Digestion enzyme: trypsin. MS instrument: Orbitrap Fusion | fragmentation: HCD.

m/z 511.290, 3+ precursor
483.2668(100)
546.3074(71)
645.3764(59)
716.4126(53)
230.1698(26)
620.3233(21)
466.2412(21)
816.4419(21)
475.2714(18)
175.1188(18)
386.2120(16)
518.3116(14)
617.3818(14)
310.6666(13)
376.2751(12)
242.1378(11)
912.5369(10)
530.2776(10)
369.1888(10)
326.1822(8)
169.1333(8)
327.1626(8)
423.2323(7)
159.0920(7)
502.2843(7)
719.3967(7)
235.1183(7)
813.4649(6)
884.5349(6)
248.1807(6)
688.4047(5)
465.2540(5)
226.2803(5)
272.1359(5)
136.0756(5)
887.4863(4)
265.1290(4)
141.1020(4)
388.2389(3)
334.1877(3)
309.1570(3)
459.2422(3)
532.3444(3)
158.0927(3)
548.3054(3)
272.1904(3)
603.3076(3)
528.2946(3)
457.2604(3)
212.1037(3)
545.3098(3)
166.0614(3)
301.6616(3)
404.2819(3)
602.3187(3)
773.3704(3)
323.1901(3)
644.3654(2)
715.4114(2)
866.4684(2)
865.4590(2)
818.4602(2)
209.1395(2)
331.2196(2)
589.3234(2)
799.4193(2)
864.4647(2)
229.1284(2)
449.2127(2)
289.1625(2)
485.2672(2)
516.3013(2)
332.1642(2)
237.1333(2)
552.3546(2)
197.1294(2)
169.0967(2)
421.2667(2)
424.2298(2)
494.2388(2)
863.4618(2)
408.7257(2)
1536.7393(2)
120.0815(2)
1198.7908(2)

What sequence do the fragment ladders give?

The precursor m/z of 511.290 at charge 3+ translates to a neutral mass of 1530.848 Da.

Take water plus a proton (19.018) as the start and read the y series from the C-terminus:
y1 175.1188: +156.1010 = R
y2 289.1625: +114.0437 = N
y3 386.2120: +97.0495 = P
y4 483.2668: +97.0548 = P
y5 620.3233: +137.0565 = H
y6 719.3967: +99.0734 = V
y7 816.4419: +97.0452 = P
y8 887.4863: +71.0444 = A
The gap from the last y ion to the whole peptide (MH+) is 644.37, which corresponds to a stretch of undetermined residues

Starting from a proton (1.007), the b series reads from the N-terminus:
b1 331.2196: +330.2123 = T with the terminal +229.16
b2 388.2389: +57.0193 = G
b3 475.2714: +87.0325 = S
b4 546.3074: +71.0360 = A
b5 645.3764: +99.0690 = V
b6 716.4126: +71.0362 = A
b7 813.4649: +97.0523 = P
b8 912.5369: +99.0720 = V

Spectrum assigned to [TMT6plex]-TGSAVAPVHPPNR (calc. 1530.847 Da).

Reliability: 0.99
Annotation:
141.1020	int(AP-CO)
158.0927	y1-NH3
169.0967	int(AP)
169.1333	int(PV-CO)
175.1188	y1
197.1294	int(PV)
209.1395	int(VH-CO)
212.1037	int(PN)
230.1698	intact tag
235.1183	int(HP)
237.1333	int(VH)
242.1378	y4^2+
272.1359	y2-NH3
289.1625	y2
309.1570	int(PPN)
310.6666	y5^2+
331.2196	b1
334.1877	int(PVH)
369.1888	y3-NH3
386.2120	y3
388.2389	b2
408.7257	y7^2+
457.2604	b3-H2O
465.2540	y4-H2O
466.2412	y4-NH3
475.2714	b3
483.2668	y4
485.2672	y9-NH3^2+
516.3013	b9-H2O^2+
518.3116	a4
528.2946	b4-H2O
546.3074	b4
603.3076	y5-NH3
617.3818	a5
620.3233	y5
645.3764	b5
716.4126	b6
719.3967	y6
799.4193	y7-NH3
813.4649	b7
816.4419	y7
884.5349	a8
887.4863	y8
912.5369	b8